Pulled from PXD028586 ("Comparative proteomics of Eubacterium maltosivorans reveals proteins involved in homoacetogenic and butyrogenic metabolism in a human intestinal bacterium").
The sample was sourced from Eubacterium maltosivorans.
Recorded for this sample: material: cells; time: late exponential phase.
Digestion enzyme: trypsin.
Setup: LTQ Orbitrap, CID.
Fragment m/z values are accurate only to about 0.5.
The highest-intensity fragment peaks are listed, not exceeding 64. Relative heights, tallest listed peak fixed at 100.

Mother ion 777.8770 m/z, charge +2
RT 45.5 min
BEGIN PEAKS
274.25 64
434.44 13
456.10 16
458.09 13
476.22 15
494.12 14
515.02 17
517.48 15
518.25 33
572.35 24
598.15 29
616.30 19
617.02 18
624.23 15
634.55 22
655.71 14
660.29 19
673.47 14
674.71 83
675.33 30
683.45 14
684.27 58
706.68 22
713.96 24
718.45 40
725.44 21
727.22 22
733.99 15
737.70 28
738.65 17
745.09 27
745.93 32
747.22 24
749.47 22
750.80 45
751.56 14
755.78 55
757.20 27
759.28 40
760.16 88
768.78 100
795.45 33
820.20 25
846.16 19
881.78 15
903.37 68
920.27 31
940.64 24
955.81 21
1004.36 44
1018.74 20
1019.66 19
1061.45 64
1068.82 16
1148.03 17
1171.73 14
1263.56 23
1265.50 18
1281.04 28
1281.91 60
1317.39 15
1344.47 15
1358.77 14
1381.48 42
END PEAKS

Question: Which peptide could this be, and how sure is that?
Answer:
1. TSTGFGTGGATVEDVR 99%

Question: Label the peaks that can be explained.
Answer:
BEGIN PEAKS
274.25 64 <y2>
434.44 13 <?>
456.10 16 <?>
458.09 13 <?>
476.22 15 <b5-H2O>
494.12 14 <b5>
515.02 17 <?>
517.48 15 <?>
518.25 33 <y4>
572.35 24 <?>
598.15 29 <?>
616.30 19 <?>
617.02 18 <?>
624.23 15 <?>
634.55 22 <?>
655.71 14 <?>
660.29 19 <?>
673.47 14 <?>
674.71 83 <?>
675.33 30 <?>
683.45 14 <?>
684.27 58 <y14 2+>
706.68 22 <?>
713.96 24 <?>
718.45 40 <y6>
725.44 21 <?>
727.22 22 <?>
733.99 15 <?>
737.70 28 <?>
738.65 17 <?>
745.09 27 <?>
745.93 32 <?>
747.22 24 <?>
749.47 22 <?>
750.80 45 <?>
751.56 14 <?>
755.78 55 <?>
757.20 27 <?>
759.28 40 <?>
760.16 88 <?>
768.78 100 <precursor-H2O 2+>
795.45 33 <?>
820.20 25 <?>
846.16 19 <?>
881.78 15 <?>
903.37 68 <y9>
920.27 31 <?>
940.64 24 <?>
955.81 21 <?>
1004.36 44 <y10>
1018.74 20 <?>
1019.66 19 <?>
1061.45 64 <y11>
1068.82 16 <?>
1148.03 17 <?>
1171.73 14 <?>
1263.56 23 <b14-H2O>
1265.50 18 <y13>
1281.04 28 <?>
1281.91 60 <?>
1317.39 15 <?>
1344.47 15 <?>
1358.77 14 <?>
1381.48 42 <?>
END PEAKS

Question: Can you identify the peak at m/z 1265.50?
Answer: m/z 1265.50 is y13: the last 13 residues (GFGTGGATVEDVR), charge 1+.

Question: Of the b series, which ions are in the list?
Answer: b5.

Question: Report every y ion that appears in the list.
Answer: y2, y4, y6, y9, y10, y11, y13 and y14.

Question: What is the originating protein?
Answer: Deoxyribose-phosphate aldolase (deoC, A0A4P9C454), residues 160 to 175.